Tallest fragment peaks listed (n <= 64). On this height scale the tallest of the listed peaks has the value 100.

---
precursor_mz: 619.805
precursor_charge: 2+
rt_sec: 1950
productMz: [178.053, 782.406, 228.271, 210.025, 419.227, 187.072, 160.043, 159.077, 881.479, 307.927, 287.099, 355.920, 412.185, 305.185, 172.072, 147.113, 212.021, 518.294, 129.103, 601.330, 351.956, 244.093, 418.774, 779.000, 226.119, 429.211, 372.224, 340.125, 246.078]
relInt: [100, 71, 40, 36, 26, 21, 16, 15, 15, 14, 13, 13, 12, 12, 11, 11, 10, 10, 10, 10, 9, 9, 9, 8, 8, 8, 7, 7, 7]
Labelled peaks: y1 = 147.113, y3 = 305.185, y4 = 419.227, y5 = 518.294, y7 = 782.406, y8 = 881.479, b2 = 187.072, b3 = 244.093, y1-H2O = 129.103, y6-H2O = 601.330, b4-H2O = 340.125, a2 = 159.077, DGN internal = 287.099
Plausible peptides:
  ADGNVYTVNGTK [0.99]
Cleavages seen: 8 of 11; Observed mass: 1237.595 Da; Order not shown by the fragments: A1-D2, Y6-T7, G10-T11

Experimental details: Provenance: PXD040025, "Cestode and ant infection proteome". Sampled organism(s): Temnothorax nylanderi. Haemolymph in ammonium bicarbonate, reduced (DTT), alkylated (iodoacetamide), LysC/trypsin digested, C18 StageTip; nanoLC 50 cm C18, 90 min gradient, Orbitrap Exploris 480 Top20 DDA with HCD. Enzyme: trypsin. Which fragmentation method? HCD.